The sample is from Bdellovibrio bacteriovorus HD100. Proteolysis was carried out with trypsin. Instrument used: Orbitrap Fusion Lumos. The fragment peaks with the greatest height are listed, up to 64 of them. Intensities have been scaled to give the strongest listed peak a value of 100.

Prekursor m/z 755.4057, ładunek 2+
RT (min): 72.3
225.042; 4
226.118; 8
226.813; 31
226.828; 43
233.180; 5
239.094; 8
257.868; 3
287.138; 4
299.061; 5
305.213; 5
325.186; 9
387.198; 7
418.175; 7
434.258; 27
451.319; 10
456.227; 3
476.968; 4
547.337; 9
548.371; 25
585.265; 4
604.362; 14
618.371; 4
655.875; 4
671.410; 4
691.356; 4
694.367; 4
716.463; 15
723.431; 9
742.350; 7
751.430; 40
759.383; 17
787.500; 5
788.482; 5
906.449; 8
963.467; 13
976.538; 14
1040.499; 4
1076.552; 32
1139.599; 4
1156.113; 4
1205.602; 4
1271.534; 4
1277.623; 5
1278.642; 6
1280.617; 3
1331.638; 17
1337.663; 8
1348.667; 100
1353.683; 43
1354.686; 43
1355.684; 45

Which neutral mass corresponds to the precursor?
Computed: 1508.797 Da. Method: (m/z − 1.00728) × 2.

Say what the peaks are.
- y6, 759.383
- y7, 906.449
- y8, 963.467
- y9, 1076.552
- b1, 434.258
- b2, 547.337
- b3, 604.362
- b4, 751.430
- b6, 976.538
- y2-NH3, 287.138
- y3-NH3, 418.175
- y6-NH3, 742.350
- a4, 723.431
- internal-PQV, 325.186
- internal-PQVM, 456.227
- internal-PQVME, 585.265
- whole tag, 305.213

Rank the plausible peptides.
(+304.21)-EIGFPQVMER
Estimated probability: 0.99
Other possibilities: none found

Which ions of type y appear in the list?
y6, y7, y8 and y9.

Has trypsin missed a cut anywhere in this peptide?
None were missed.

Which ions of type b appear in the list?
b1, b2, b3, b4 and b6.

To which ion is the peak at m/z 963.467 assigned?
m/z 963.467 is labelled y8, which refers to the last 8 residues (GFPQVMER), charge 1+.